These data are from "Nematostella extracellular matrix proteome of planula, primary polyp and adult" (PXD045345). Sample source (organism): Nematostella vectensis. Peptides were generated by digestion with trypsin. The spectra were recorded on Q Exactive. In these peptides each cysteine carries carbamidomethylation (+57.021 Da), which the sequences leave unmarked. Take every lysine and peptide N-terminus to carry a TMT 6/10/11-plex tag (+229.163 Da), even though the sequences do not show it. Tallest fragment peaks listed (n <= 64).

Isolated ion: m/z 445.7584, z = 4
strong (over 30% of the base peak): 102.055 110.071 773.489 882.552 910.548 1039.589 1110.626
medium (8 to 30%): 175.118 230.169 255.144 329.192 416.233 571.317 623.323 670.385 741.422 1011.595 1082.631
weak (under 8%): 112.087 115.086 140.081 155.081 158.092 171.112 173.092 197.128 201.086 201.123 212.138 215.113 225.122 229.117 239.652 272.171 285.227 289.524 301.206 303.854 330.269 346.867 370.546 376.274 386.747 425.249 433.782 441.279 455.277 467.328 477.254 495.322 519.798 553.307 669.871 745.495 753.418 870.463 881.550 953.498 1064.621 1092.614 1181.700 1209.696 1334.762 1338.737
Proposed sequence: ADKHEAVELGPR
Confidence: high
Modifications: only the fixed ones
Molecular formula: C72[13C]8H132N20[15N]2O23
Monoisotopic mass: 1779.0045 Da
Precursor mass error: +0.0 ppm
Species: Nematostella vectensis
Neutral mass: 1779.004 Da
Order not shown by the fragments: none
Explained peaks: y1 = 175.118 | y2 = 272.171 | y3 = 329.192 | y5 = 571.317 | y6 = 670.385 | y7 = 741.422 | y8 = 870.463 | b1 = 301.206 | b2 = 416.233 | b3 = 773.489 | b4 = 910.548 | b5 = 1039.589 | b6 = 1110.626 | b7 = 1209.696 | b8 = 1338.737 | b8(2+) = 669.871 | y1-NH3 = 158.092 | y2-NH3 = 255.144 | y4-NH3 = 425.249 | y5-H2O = 553.307 | b6-H2O = 1092.614 | a3 = 745.495 | a4 = 882.552 | a5 = 1011.595 | a6 = 1082.631 | a7 = 1181.700 | internal-GP = 155.081 | internal-AV = 171.112 | internal-EA-CO = 173.092 | internal-EA = 201.086 | internal-VE-CO = 201.123 | internal-VE = 229.117 | internal-KH-CO = 467.328 | internal-KH = 495.322 | immonium E = 102.055 | immonium H = 110.071 | immonium R-NH3 = 112.087 | cleaved tag = 230.169